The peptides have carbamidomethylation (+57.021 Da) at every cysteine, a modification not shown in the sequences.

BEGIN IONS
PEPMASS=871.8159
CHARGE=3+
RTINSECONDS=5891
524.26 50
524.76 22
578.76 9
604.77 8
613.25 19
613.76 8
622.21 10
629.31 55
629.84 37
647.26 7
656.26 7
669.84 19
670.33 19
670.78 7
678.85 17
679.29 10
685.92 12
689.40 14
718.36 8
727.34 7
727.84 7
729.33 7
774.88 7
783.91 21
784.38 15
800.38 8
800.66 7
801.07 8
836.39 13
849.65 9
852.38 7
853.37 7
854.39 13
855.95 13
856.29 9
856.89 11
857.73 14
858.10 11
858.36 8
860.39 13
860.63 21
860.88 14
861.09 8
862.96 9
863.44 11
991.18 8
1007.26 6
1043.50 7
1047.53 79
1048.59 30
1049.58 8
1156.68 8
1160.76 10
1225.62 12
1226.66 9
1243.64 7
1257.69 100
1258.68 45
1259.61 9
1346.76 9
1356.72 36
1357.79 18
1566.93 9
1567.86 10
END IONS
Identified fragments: y6 = 689.40, y7 = 836.39, y9 = 1047.53, y10 = 1160.76, y11 = 1257.69, y11^2 = 629.31, y12^2 = 685.92, y13^2 = 729.33, b6 = 670.33, b9 = 1043.50, b10 = 1156.68, b10^2 = 578.76, b11 = 1243.64, b11^2 = 622.21, b12 = 1356.72, b12^2 = 678.85, b13^2 = 727.84, b14 = 1566.93, b14^2 = 783.91, b11-H2O = 1225.62, b12-H2O^2 = 669.84, b13-H2O^2 = 718.36, b14-H2O^2 = 774.88, y9^2 or b5-NH3 = 524.26, y9 13C = 1048.59, b11-H2O 13C = 1226.66, y11 13C = 1258.68, b12 13C = 1357.79, b14 13C = 1567.86
Putative IDs: {"KLLEGEESR[Deamidated]ISLPLPNFSSLNLR": "40%"}

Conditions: The sample was taken from Homo sapiens. Sample details: material: dental pulp. The enzyme used for digestion was trypsin. The instrument in this experiment was LTQ Orbitrap Elite; ions were fragmented by CID. Fragments were measured at unit resolution, so match them within 0.5 m/z.